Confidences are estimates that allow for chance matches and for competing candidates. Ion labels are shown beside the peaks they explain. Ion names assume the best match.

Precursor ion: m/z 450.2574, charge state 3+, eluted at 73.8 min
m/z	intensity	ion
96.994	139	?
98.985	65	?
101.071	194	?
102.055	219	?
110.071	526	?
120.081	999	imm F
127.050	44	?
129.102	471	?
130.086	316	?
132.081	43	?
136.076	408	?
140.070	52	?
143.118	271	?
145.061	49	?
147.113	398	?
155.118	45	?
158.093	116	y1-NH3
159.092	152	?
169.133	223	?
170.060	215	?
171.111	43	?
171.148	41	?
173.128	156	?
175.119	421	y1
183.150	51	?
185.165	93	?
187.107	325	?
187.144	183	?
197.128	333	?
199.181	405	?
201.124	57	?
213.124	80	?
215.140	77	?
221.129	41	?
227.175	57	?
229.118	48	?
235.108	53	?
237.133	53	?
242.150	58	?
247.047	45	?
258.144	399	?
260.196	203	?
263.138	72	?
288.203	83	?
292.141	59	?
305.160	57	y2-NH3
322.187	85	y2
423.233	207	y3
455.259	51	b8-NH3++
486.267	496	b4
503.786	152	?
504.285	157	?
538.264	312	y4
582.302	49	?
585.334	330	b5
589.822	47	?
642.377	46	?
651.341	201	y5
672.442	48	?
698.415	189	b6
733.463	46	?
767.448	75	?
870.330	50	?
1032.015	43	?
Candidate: TRIDVLLDTFR, secure
Calculated monoisotopic mass: 1347.7510 Da | Precursor error: -0.5 ppm | Backbone bonds with an ion: 7 of 10 | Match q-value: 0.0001 | Precursor neutral mass: 1347.750 Da

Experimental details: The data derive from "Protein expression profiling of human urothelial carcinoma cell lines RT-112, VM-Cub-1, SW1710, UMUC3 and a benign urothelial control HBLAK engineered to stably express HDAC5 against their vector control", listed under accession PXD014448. Sample species: Homo sapiens. Sample conditions: strain: RT-112; material: cultured cells; genotype: HDAC5 overexpression (lentiviral); health: urothelial carcinoma; medium: DMEM GlutaMAX with 10% fetal calf serum. The peptides come from proteins digested with trypsin. Mass spectrometer: Q Exactive. Fragmentation method: HCD.